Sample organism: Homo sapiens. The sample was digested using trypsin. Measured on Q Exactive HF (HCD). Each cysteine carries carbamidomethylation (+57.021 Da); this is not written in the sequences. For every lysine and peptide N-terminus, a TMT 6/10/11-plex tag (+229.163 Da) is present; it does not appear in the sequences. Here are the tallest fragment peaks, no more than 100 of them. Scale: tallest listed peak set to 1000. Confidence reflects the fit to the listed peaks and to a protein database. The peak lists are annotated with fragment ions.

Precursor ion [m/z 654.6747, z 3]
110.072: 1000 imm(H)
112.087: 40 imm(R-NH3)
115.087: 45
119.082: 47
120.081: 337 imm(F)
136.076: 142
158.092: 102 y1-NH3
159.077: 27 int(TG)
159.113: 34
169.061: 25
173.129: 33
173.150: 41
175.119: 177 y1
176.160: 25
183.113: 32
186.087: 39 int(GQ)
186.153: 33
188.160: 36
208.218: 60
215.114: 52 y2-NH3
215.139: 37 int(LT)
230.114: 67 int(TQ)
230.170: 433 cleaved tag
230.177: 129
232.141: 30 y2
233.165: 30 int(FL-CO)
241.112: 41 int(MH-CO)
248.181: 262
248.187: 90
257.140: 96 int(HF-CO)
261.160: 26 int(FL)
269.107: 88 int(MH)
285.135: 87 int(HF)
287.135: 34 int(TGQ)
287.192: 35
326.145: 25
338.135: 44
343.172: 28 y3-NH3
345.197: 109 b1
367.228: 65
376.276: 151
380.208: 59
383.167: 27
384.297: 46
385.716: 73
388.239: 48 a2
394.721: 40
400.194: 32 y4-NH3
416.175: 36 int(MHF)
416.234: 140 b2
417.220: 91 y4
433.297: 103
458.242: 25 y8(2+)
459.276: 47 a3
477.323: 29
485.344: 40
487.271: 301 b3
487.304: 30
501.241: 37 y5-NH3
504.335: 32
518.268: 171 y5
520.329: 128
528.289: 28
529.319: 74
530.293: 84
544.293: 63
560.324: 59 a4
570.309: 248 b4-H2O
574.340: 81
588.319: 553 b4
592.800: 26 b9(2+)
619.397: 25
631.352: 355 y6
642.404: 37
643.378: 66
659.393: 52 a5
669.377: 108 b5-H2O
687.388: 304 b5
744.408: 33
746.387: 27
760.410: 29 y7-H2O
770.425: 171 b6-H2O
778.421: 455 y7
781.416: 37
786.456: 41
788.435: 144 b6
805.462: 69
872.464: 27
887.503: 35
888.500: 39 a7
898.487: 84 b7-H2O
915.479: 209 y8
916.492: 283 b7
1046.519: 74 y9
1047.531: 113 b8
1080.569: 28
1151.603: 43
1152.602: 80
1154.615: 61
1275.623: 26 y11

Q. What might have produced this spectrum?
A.
1. DAATVTQMHFLTGQGR (very strong)

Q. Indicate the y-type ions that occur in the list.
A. y1, y2, y4, y5, y6, y7, y8, y9 and y11.

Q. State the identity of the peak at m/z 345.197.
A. The signal at m/z 345.197 corresponds to b1, namely the first residue (D), charge 1+.

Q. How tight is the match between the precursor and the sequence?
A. m/z (calc) = 654.6737; error = +1.6 ppm.